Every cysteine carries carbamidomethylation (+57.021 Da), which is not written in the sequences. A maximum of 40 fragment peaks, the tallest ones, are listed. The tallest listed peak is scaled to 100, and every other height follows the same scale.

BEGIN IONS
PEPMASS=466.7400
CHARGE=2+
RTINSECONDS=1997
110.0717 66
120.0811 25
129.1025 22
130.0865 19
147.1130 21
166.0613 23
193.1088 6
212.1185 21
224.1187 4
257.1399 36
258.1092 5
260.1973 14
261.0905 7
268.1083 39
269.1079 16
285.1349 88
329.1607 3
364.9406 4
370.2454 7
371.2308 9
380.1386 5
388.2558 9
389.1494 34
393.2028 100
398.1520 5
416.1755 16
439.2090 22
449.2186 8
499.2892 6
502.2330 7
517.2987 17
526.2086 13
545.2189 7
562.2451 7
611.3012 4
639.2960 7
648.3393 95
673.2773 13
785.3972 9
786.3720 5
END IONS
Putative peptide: FHMEQLK
Confidence: 90%
Elemental formula: C42H65N11O11S | Calculated monoisotopic mass: 931.4586 Da | Precursor mass error: +7.4 ppm | Bonds covered: 6 of 6 | Measured neutral mass: 931.465 Da | Residues whose order the peaks leave open: none
Annotated peaks:
  110.07 immonium H
  120.08 immonium F
  129.10 y1-H2O
  130.09 y1-NH3
  147.11 y1
  257.14 a2
  258.11 internal EQ
  260.20 y2
  261.09 internal ME
  269.11 internal HM
  285.13 b2
  370.25 y3-H2O
  371.23 y3-NH3
  380.14 internal HME-H2O
  388.26 y3
  389.15 internal MEQ
  393.20 y6^2+
  398.15 internal HME
  416.18 b3
  499.29 y4-H2O
  502.23 internal MEQL
  517.30 y4
  526.21 internal HMEQ
  545.22 b4
  648.34 y5
  673.28 b5
  785.40 y6

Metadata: Species of origin: Homo sapiens. Fragmentation was done with HCD.